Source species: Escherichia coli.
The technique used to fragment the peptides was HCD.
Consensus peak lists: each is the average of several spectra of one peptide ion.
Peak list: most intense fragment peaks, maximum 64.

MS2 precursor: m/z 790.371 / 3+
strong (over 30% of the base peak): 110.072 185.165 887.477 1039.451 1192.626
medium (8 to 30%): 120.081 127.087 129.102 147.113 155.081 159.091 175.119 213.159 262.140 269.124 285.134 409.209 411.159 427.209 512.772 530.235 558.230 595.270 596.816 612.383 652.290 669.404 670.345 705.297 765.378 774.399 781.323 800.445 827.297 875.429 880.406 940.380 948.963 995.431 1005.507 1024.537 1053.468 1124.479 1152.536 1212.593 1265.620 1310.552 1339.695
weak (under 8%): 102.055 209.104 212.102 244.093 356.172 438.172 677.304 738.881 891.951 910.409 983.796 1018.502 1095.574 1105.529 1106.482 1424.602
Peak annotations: y1 +R at 175.12 | y8 at 1018.50 | y9 +S at 1105.53 | y14++ at 891.95 | b2 +EN at 244.09 | y15-NH3++ at 948.96 | a1 at 102.06 | imm. H at 110.07 | imm. W at 159.09
Top candidate: ENN(deam)PMWIQLHSHLDDSLYR [75%]; else EN(deam)NPMWIQLHSHLDDSLYR [15%]
Too few site-determining ions to place the modification firmly.
From protein: Uxu operon transcriptional regulator (uxuR, P39161); Taxon: Escherichia coli